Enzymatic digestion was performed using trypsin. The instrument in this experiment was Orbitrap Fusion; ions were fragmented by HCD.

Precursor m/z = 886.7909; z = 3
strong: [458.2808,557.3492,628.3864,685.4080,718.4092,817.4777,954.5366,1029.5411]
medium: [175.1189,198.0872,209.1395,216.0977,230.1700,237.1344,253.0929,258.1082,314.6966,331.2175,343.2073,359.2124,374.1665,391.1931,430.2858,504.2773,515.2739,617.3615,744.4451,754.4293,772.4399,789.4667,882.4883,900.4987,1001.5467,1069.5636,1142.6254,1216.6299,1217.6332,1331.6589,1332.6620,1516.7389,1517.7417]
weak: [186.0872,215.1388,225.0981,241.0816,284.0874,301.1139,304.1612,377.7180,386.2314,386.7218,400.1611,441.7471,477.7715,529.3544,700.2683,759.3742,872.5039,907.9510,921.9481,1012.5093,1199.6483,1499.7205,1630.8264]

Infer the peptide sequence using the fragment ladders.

Given a precursor m/z of 886.7909 and a charge of 3+, the neutral mass equals 2657.351 Da.

Stepping through the y ions from the C-terminus, beginning from water plus a proton (19.018):
y1 175.1189: +156.1011 = R
y2 304.1612: +129.0423 = E
y3 391.1931: +87.0319 = S
y4 504.2773: +113.0842 = L/I
y5 617.3615: +113.0842 = L/I
y6 718.4092: +101.0477 = T
y7 817.4777: +99.0685 = V
y8 954.5366: +137.0589 = H
y9 1069.5636: +115.0270 = D
y10 1216.6299: +147.0663 = F
y11 1331.6589: +115.0290 = D
y13 1516.7389: +185.0800 = a mass that would fit A + N, or G + Q
MH+ exceeds the last y ion by 1141.62, corresponding to an unassigned stretch

b series, reading in from the N-terminus, initial value a proton (1.007):
b1 359.2124: +358.2051 = E with the terminal +229.16
b2 458.2808: +99.0684 = V
b3 557.3492: +99.0684 = V
b4 628.3864: +71.0372 = A
b5 685.4080: +57.0216 = G
b6 772.4399: +87.0319 = S
b7 900.4987: +128.0588 = Q
b8 1029.5411: +129.0424 = E
b9 1142.6254: +113.0843 = L/I
b10 1199.6483: +57.0229 = G

Given the precursor mass, the b ion at 1199.6483 and the y ion at 1331.6589 break bonds that are 128.06 apart: Q

The matched peptide reads (+229.16)-EVVAGSQELGQDFDHVTLLSER and has a calculated mass of 2657.350 Da. The ladders do not distinguish L from I.

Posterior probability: 0.99
Explained peaks: 557.35 -> b3, 718.41 -> y6, 628.39 -> b4, 954.54 -> y8, 685.41 -> b5, 458.28 -> b2, 1029.54 -> b8, 817.48 -> y7, 772.44 -> b6, 359.21 -> b1, 900.50 -> b7, 175.12 -> y1, 391.19 -> y3, 504.28 -> y4, 230.17 -> tag ion, 754.43 -> b6-H2O, 1069.56 -> y9, 1517.74 -> y13 M+1, 617.36 -> y5, 1217.63 -> y10 M+1, 1216.63 -> y10, 1516.74 -> y13, 1332.66 -> y11 M+1, 1331.66 -> y11, 430.29 -> a2, 1142.63 -> b9, 744.45 -> a6, 331.22 -> a1, 1001.55 -> a8, 882.49 -> b7-H2O, 216.10 -> int(SQ), 209.14 -> int(HV-CO), 253.09 -> int(DH), 258.11 -> int(QE), 374.17 -> y3-NH3, 198.09 -> int(SQ-H2O), 237.13 -> int(HV), 529.35 -> a3, 872.50 -> a7, 477.77 -> y8 2+, 301.11 -> int(GQD), 400.16 -> int(FDH), 1199.65 -> b10, 186.09 -> int(GQ), 215.14 -> int(TL), 304.16 -> y2, 225.10 -> int(DH-CO), 1012.51 -> b8-NH3, 1499.72 -> y13-NH3